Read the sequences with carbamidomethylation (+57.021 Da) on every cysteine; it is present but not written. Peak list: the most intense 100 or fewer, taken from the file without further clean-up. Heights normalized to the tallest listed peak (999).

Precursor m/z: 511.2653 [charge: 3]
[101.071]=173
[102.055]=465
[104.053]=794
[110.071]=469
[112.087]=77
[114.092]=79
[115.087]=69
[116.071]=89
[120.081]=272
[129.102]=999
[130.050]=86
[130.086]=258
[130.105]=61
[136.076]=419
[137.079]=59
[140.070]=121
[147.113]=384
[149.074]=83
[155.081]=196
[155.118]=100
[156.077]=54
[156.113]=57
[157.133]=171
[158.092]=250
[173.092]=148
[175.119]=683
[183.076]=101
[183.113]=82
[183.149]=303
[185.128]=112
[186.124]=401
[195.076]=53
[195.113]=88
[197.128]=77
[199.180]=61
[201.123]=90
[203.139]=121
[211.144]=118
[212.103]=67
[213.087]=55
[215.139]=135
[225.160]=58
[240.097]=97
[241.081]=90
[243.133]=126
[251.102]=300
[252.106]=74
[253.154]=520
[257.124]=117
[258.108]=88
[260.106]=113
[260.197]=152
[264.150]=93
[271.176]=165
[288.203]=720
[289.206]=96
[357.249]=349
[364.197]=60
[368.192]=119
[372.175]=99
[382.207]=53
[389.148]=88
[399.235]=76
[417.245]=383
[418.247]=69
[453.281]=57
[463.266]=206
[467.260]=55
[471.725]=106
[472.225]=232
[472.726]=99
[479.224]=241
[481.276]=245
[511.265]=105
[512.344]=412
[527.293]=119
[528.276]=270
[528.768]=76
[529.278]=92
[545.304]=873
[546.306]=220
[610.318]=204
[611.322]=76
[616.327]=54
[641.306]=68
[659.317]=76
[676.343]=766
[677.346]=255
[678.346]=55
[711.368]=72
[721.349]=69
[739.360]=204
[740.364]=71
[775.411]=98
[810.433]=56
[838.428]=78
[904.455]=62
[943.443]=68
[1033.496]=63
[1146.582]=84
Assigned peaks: 175.119 = y1, 288.203 = y2, 417.245 = y3, 545.304 = y4, 676.343 = y5, 775.411 = y6, 904.455 = y7, 1033.496 = y8, 1146.582 = y9, 258.108 = b3, 158.092 = y1-NH3, 271.176 = y2-NH3, 399.235 = y3-H2O, 527.293 = y4-H2O, 528.276 = y4-NH3, 264.150 = y4-H2O²⁺, 659.317 = y5-NH3, 183.076 = b2-H2O, 240.097 = b3-H2O, 368.192 = b4-H2O, 481.276 = b5-H2O, 610.318 = b6-H2O, 739.360 = b7-H2O, 838.428 = b8-H2O, 102.055 = a1, 173.092 = a2, 511.265 = precursor³⁺, 186.124 = internal GK, 215.139 = internal LE-CO, 243.133 = internal LE, 260.106 = internal MQ, 372.175 = internal LEE, 389.148 = internal MQE, 101.071 = imm. Q, 104.053 = imm. M, 112.087 = imm. R-NH3, 289.206 = y2 isotope, 418.247 = y3 isotope, 529.278 = y4-NH3 isotope, 546.306 = y4 isotope, 611.322 = b6-H2O isotope, 677.346 = y5 isotope, 678.346 = y5 2nd isotope, 740.364 = b7-H2O isotope
Sequence: EAGKLEEVMQELR (99%)
PTMs: none
Chemical formula: C64H110N18O23S
Calculated monoisotopic mass: 1530.7712 Da
Precursor error: +1.9 ppm
Explained intensity: 52%
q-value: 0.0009
Organism: Equus caballus
Residues the ladder does not order: E1-G3

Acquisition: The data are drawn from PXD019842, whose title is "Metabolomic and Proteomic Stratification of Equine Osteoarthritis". The sample derives from Equus caballus. Protease for the digest: trypsin. For these measurements the instrument was Q Exactive.